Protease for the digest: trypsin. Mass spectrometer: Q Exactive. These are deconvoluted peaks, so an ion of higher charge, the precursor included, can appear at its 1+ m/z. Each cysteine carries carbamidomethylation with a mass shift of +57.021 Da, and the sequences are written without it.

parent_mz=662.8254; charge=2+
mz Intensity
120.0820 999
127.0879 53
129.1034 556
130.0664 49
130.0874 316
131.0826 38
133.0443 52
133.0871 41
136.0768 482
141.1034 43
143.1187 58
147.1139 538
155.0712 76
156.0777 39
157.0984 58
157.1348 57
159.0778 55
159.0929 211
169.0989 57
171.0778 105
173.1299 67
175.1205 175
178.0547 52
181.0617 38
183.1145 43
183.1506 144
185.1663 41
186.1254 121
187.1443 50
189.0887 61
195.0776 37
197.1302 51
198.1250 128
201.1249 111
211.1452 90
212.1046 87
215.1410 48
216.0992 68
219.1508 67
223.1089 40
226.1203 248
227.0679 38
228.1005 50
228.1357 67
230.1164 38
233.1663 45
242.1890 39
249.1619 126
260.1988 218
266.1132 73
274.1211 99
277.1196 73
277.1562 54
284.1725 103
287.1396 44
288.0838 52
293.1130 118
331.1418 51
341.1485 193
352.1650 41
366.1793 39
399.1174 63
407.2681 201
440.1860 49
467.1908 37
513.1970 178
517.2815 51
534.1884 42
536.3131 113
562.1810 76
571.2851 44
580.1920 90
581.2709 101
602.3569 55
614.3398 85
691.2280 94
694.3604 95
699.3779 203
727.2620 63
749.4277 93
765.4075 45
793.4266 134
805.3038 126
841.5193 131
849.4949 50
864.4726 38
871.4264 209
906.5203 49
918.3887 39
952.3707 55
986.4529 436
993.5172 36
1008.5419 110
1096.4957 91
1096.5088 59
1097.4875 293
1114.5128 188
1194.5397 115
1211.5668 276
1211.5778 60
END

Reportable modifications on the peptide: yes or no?
No, nothing to report.

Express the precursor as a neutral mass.
1323.636 Da, i.e. (m/z − 1.00728) × 2.

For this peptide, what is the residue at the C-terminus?
Lysine (K)

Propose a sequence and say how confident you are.
#1 IPQDGDYEFLK	almost certain, 99%

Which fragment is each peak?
{"y(1) +K": 147.1139, "y(2) +L": 260.1988, "y(3) +F": 407.2681, "y(4) +E": 536.3131, "y(5) +Y": 699.3779, "y(7) +GD": 871.4264, "y(8) +D": 986.4529, "y(9) +Q": 1114.5128, "y(10) +P": 1211.5668, "b(2) +IP": 211.1452, "b(8)": 918.3887, "y(1)-H2O": 129.1034, "y(1)-NH3": 130.0874, "y(2)-H2O": 242.1890, "y(9)-H2O": 1096.4957, "y(9)-NH3": 1097.4875, "y(10)-NH3": 1194.5397, "a(2)": 183.1506, "internal PQ-CO": 198.1250, "internal PQ": 226.1203, "internal EF": 277.1196, "internal DGD": 288.0838, "internal YE": 293.1130, "internal PQD": 341.1485, "internal YEF": 440.1860, "internal PQDGD": 513.1970, "imm(F)": 120.0820, "imm(Y)": 136.0768}